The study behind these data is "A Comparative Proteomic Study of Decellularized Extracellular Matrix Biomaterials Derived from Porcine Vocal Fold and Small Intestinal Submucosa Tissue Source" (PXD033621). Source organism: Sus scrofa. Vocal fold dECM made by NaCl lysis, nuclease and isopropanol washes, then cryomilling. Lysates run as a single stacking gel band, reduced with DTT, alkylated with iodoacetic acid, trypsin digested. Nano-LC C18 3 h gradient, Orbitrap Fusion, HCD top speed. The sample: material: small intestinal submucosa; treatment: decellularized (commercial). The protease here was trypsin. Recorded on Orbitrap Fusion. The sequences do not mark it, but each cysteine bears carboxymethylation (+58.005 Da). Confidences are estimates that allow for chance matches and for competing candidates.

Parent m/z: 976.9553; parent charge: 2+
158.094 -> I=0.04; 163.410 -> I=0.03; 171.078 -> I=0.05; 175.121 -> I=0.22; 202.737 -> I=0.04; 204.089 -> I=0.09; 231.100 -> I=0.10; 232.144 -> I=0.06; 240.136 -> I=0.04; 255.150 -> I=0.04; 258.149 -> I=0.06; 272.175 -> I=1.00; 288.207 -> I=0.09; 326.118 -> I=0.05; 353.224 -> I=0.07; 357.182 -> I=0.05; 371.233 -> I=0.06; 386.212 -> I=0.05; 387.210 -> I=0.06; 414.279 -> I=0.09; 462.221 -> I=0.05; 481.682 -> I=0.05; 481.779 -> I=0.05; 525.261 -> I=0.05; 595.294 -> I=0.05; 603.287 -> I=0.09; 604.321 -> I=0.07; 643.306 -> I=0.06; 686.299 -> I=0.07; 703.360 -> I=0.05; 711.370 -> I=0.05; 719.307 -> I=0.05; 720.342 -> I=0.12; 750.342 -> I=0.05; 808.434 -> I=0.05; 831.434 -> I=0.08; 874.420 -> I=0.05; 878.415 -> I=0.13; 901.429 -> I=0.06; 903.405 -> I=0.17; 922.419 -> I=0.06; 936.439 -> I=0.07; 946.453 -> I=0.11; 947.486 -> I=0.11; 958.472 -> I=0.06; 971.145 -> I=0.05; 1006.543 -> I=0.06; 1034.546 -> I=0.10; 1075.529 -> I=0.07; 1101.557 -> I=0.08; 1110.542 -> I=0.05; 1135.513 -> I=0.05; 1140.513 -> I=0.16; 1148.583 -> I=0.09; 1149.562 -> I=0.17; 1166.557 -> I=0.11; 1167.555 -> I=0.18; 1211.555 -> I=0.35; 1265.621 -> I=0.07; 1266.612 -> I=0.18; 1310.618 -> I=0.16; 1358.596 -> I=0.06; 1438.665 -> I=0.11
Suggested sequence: IGADGTQVAM[+31.9898]VQFTDDPR
Estimated confidence: 0.85
Modifications: dioxidation on M10
Calculated monoisotopic mass: 1951.8946 Da
Mass error: +0.8 ppm
Matched intensity: 42%
Bond coverage: 11 of 17
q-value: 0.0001
Identified fragments: 175.12 (y1), 272.18 (y2), 387.21 (y3), 603.29 (y5), 750.34 (y6), 878.42 (y7), 1140.51 (y9), 1211.56 (y10), 1310.62 (y11), 1438.67 (y12), 357.18 (b4), 643.31 (b7), 1075.53 (b11), 158.09 (y1-NH3), 255.15 (y2-NH3)